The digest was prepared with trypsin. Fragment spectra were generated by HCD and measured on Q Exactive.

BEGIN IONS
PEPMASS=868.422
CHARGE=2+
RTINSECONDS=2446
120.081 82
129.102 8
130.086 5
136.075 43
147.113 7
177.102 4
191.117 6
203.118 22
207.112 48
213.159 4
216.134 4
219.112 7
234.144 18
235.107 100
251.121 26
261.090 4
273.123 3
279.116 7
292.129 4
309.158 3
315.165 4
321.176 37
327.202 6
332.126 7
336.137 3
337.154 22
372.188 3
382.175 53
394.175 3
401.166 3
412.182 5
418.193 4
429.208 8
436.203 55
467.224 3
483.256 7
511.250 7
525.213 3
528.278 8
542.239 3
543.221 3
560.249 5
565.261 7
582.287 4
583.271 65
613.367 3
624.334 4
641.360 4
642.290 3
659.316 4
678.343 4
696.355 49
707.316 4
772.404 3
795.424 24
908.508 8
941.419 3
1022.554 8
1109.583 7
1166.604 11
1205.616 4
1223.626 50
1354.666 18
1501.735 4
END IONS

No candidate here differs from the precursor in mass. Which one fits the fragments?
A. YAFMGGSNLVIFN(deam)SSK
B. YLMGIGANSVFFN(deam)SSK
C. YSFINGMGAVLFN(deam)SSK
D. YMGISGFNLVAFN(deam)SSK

The peptide is YAFMGGSNLVIFN(deam)SSK (A). Tally of matched b and y ions: 17 for A, 5 for B, 9 for C and 5 for D.

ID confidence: confident
Explained peaks: y1 +K (147.113); y2 +S (234.144); y3 +S (321.176); y4 +N(deam) (436.203); y5 +F (583.271); y6 +I (696.355); y7 +V (795.424); y8 +L (908.508); y9 +N (1022.554); y10 +S (1109.583); y11 +G (1166.604); y12 +G (1223.626); y13 +M (1354.666); y14 +F (1501.735); b2 +YA (235.107); b3 +F (382.175); b9 (941.419); y1-H2O (129.102); y1-NH3 (130.086); y2-H2O (216.134); y4-H2O (418.193); y5-H2O (565.261); y6-H2O (678.343); y12-H2O (1205.616); a2 (207.112); internal AF-CO (191.117); internal LV (213.159); internal AF (219.112); internal FM-CO (251.121); internal FM (279.116); internal SNL (315.165); internal NLV (327.202); internal FMG (336.137); internal GSNL (372.188); F immonium (120.081); Y immonium (136.075)